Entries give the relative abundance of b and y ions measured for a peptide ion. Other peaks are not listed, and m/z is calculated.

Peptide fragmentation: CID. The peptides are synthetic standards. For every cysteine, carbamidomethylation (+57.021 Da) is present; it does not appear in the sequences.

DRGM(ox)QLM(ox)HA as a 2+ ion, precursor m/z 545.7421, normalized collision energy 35
227.114 31 y2
374.149 15 y3
432.689 8 b7++
487.233 62 y4
488.229 100 y8++
501.218 85 b8++
717.335 23 b6
864.370 62 b7

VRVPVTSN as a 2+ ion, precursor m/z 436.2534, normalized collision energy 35
133.061 24 y1
220.093 55 y2
256.177 20 b2
321.140 51 y3
326.711 10 b6++
355.245 37 b3
370.227 24 b7++
386.719 1 y7++
420.209 4 y4
452.298 2 b4
517.262 32 y5
551.366 89 b5
616.330 28 y6
652.414 100 b6
739.446 91 b7

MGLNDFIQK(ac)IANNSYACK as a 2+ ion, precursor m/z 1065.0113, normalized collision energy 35
307.143 3 y2
378.181 10 y3
416.196 4 b4
520.745 1 y9++
531.223 9 b5
541.244 12 y4
601.816 3 b10++
628.276 14 y5
678.292 6 b6
694.356 2 b12++
726.369 4 y12++
742.319 23 y6
751.377 2 b13++
791.376 15 b7
794.893 2 b14++
799.903 2 y13++
856.362 50 y7
857.417 43 y14++
914.438 5 y15++
919.434 12 b8
927.399 100 y8
970.980 5 y16++
999.491 3 y17++
1040.483 43 y9
1089.540 13 b9
1202.624 25 b10
1210.589 30 y10
1273.661 13 b11
1338.647 33 y11
1387.704 7 b12
1451.731 13 y12
1501.747 7 b13
1588.779 2 b14
1598.800 5 y13
1713.827 4 y14
1751.842 1 b15
1822.879 2 b16

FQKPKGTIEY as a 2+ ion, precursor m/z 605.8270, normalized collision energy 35
182.081 3 y1
276.134 55 b2
311.124 5 y2
394.227 1 b7++
404.229 4 b3
424.208 4 y3
450.769 8 b8++
468.263 9 y8++
501.282 16 b4
515.290 98 b9++
532.293 5 y9++
582.277 1 y5
629.377 5 b5
710.372 11 y6
787.446 7 b7
807.425 100 y7
900.530 36 b8
935.520 67 y8
1029.573 14 b9

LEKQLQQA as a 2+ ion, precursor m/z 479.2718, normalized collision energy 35
218.114 31 y2
243.134 47 b2
346.172 22 y3
370.719 16 b6++
371.229 11 b3
422.730 6 y7++
434.748 84 b7++
459.256 7 y4
499.287 14 b4
587.315 16 y5
612.372 44 b5
715.410 100 y6
740.430 73 b6
844.452 8 y7

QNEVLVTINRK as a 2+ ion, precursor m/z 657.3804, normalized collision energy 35
243.109 50 b2
316.198 1 y5++
372.151 2 b3
417.257 3 y3
422.274 5 y7++
471.220 28 b4
471.808 14 y8++
530.341 9 y4
536.330 8 y9++
584.304 47 b5
593.351 27 y10++
631.389 61 y5
683.372 1 b6
730.457 100 y6
784.420 4 b7
843.541 40 y7
897.504 4 b8
942.609 3 y8
1071.652 21 y9
1167.648 8 b10
1185.695 5 y10

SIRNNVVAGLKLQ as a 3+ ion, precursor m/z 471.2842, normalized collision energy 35
147.076 4 y1
201.123 1 b2
251.173 1 y4++
260.160 3 y2
293.159 1 b5++
315.203 27 y6++
342.693 63 b6++
357.224 3 b3
364.737 28 y7++
388.255 6 y3
392.227 64 b7++
414.271 15 y8++
427.746 64 b8++
456.257 18 b9++
501.340 10 y4
512.799 2 b10++
558.361 59 y5
576.846 5 b11++
585.310 9 b5
606.365 3 y11++
629.398 100 y6
633.388 14 b12++
684.379 30 b6
728.466 35 y7
783.447 12 b7

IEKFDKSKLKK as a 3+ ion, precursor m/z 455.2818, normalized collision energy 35
147.113 8 y1
243.134 24 b2
302.213 8 y5++
366.261 32 y6++
381.213 8 b6++
388.292 4 y3
488.777 36 b8++
497.308 20 y8++
545.319 8 b9++
561.356 100 y9++
603.419 8 y5
609.366 96 b10++
625.877 36 y10++
633.324 24 b5
761.419 4 b6

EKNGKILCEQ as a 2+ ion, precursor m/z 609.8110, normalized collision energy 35
258.145 40 b2
276.119 18 y2
335.698 3 b6++
372.188 12 b3
395.710 2 y6++
429.209 2 b4
436.150 87 y3
472.255 4 b8++
481.242 4 y8++
536.776 62 b9++
545.290 55 y9++
549.234 53 y4
557.304 44 b5
662.318 28 y5
670.388 22 b6
783.472 45 b7
790.413 8 y6
847.434 42 y7
943.503 28 b8
961.477 100 y8
1072.546 43 b9
1089.572 5 y9